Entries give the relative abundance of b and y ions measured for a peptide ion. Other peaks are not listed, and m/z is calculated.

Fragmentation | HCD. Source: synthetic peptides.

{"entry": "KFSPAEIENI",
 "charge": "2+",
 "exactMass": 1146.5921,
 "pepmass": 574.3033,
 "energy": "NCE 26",
 "mz_values": [132.102, 246.145, 276.171, 330.671, 363.203, 375.187, 387.213, 451.735, 460.255, 488.271, 508.756, 531.293, 660.335, 773.419, 785.404, 872.436, 902.462, 1016.505],
 "intensity_values": [418, 828, 109, 49, 391, 198, 88, 145, 24, 150, 102, 157, 993, 909, 192, 40, 999, 600],
 "annotation": ["y1", "y2", "b2", "b6²⁺", "b3", "y3", "b7²⁺", "b8²⁺", "b4", "y4", "b9²⁺", "b5", "b6", "b7", "y7", "y8", "b8", "b9"]}

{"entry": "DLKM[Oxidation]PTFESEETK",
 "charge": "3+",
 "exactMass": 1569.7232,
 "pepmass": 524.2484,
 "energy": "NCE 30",
 "mz_values": [147.113, 229.118, 248.160, 297.142, 351.678, 357.213, 377.203, 425.212, 435.198, 489.734, 504.249, 506.246, 534.248, 593.278, 607.766, 671.813, 702.349, 722.320, 849.417, 869.389, 970.436, 1067.489, 1214.525],
 "intensity_values": [214, 306, 338, 46, 417, 175, 121, 34, 70, 20, 199, 168, 85, 883, 83, 519, 170, 745, 68, 999, 43, 135, 21],
 "annotation": ["y1", "b2", "y2", "y5²⁺", "b6²⁺", "b3", "y3", "b7²⁺", "y7²⁺", "b8²⁺", "b4", "y4", "y9²⁺", "y5", "y10²⁺", "y11²⁺", "b6", "y6", "b7", "y7", "y8", "y9", "y10"]}

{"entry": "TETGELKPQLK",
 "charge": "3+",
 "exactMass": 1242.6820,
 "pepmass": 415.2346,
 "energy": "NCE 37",
 "mz_values": [147.113, 231.098, 243.158, 260.197, 332.145, 363.747, 388.255, 456.779, 485.308, 507.303, 613.403, 726.487, 855.530, 912.551],
 "intensity_values": [249, 211, 18, 211, 10, 37, 61, 98, 999, 60, 212, 128, 23, 63],
 "annotation": ["y1", "b2", "y4²⁺", "y2", "b3", "y6²⁺", "y3", "y8²⁺", "y4", "y9²⁺", "y5", "y6", "y7", "y8"]}